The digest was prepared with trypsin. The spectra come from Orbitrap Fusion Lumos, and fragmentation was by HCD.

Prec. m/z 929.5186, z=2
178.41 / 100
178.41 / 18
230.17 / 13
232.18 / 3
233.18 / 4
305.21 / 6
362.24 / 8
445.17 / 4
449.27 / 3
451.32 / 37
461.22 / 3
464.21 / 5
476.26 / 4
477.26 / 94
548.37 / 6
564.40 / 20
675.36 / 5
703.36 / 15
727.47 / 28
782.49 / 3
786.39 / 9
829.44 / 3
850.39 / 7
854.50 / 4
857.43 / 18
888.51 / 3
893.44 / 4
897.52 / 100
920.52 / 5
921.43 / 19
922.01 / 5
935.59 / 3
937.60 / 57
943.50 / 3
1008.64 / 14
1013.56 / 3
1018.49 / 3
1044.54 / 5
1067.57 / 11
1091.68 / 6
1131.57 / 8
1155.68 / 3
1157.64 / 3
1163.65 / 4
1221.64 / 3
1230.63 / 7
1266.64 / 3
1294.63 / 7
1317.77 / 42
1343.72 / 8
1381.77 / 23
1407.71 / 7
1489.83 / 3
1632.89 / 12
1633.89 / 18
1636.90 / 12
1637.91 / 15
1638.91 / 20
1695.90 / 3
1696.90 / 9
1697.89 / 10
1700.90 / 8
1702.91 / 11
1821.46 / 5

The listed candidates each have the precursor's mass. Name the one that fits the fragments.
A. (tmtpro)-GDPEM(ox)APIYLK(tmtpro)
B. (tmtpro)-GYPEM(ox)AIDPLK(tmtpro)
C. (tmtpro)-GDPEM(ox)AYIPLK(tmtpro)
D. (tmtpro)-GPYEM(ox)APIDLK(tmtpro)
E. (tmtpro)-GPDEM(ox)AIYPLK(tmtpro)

The answer is (tmtpro)-GDPEM(ox)APIYLK(tmtpro), option A. b and y ions matched: 16 for A, 5 for B, 13 for C, 5 for D and 11 for E.

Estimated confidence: very strong, 99%
Explained peaks:
897.52 → prec-CH4SO^2
477.26 → b2
937.60 → y5
1317.77 → y9-CH4SO
451.32 → y1
727.47 → y3
1381.77 → y9
564.40 → y2
921.43 → b6
857.43 → b6-CH4SO
703.36 → b4
1008.64 → y6
1067.57 → b8-CH4SO
786.39 → b5-CH4SO
1343.72 → b10-CH4SO
1131.57 → b8
362.24 → b1
1230.63 → b9-CH4SO
850.39 → b5
1294.63 → b9
1407.71 → b10
1091.68 → y7-CH4SO
305.21 → cleaved tag
675.36 → a4
920.52 → prec-H2O^2
893.44 → a6
445.17 → internal-PEM(ox)A
1155.68 → y7
449.27 → a2
1018.49 → b7
1266.64 → a9